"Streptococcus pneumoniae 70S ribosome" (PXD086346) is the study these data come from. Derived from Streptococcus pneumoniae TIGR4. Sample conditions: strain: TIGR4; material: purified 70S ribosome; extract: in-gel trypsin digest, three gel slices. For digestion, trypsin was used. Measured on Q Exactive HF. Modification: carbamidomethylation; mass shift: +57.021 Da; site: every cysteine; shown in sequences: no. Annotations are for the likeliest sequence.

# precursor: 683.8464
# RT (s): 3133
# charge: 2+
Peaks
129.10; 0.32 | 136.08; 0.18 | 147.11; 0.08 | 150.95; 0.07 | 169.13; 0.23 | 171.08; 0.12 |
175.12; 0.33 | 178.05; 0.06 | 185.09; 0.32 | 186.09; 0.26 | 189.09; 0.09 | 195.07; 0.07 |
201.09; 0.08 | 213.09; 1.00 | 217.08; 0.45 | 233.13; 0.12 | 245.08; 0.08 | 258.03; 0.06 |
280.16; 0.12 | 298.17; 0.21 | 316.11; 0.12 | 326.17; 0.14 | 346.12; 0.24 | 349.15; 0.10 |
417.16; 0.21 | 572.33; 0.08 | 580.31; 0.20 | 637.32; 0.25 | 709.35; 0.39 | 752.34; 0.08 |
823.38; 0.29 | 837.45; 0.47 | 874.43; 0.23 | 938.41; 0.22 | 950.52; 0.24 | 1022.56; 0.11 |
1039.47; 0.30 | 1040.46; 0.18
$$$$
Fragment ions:
136.08 → imm. Y
175.12 → y1
189.09 → a2
217.08 → b2
316.11 → internal DEA
346.12 → b3
417.16 → b4
580.31 → y4
709.35 → y5
837.45 → y6
950.52 → y7
Assignment: TDEALKEIYER
Posterior probability: 99%
Runners-up: none
Modified residues: none; Formula: C59H95N15O22; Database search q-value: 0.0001; Species: Streptococcus pneumoniae; Observed mass: 1365.678 Da; Residues whose order the peaks leave open: T1-D2, I8-E10